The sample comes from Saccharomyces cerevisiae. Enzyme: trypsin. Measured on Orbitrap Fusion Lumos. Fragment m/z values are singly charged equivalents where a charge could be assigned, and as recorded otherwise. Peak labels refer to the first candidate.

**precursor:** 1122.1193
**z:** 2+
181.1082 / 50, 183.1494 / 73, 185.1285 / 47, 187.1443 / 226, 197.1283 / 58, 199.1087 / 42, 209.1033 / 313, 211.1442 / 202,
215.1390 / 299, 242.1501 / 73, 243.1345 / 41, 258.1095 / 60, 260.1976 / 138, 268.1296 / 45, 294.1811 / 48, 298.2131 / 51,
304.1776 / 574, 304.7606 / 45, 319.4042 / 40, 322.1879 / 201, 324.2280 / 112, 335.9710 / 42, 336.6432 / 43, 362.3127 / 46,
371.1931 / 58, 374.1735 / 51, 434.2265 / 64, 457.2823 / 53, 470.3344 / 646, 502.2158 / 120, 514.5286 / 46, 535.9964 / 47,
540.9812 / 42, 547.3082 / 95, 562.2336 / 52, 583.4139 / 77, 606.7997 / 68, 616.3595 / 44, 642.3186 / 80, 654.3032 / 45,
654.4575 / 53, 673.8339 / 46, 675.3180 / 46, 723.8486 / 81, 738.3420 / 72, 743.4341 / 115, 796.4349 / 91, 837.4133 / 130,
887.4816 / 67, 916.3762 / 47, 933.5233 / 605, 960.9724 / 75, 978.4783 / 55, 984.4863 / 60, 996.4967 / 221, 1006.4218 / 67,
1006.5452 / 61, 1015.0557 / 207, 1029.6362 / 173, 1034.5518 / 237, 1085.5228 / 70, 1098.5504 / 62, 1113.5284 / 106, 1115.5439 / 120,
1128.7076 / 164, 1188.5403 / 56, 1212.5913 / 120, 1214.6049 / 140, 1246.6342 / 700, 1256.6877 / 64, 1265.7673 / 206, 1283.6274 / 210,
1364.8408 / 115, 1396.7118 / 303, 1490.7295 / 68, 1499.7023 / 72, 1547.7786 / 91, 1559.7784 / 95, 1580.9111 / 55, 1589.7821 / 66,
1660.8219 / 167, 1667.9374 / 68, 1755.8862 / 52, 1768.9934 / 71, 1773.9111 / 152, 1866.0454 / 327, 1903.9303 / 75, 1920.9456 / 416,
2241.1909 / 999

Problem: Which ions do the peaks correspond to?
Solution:
260.1976 → y2
470.3344 → y4
583.4139 → y5
654.4575 → y6
1029.6362 → y9
1128.7076 → y10
1265.7673 → y11
1364.8408 → y12
1580.9111 → y14
1667.9374 → y15
1768.9934 → y16
1866.0454 → y17
933.5233 → y17++
1015.0557 → y18++
215.1390 → b2
978.4783 → b9
1115.5439 → b10
1214.6049 → b11
1490.7295 → b13
1589.7821 → b14
1660.8219 → b15
1773.9111 → b16
1006.5452 → y18-NH3++
197.1283 → b2-H2O
1755.8862 → b16-H2O
187.1443 → a2
324.2280 → int LPL
502.2158 → int PTSTD

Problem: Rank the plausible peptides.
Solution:
#1 TLYPTSTDVHVFEVALPLIK - 0.99

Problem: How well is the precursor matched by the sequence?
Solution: -0.4 ppm, based on a calculated m/z of 1122.1197.

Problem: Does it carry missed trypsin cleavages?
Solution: Missed cleavages: none.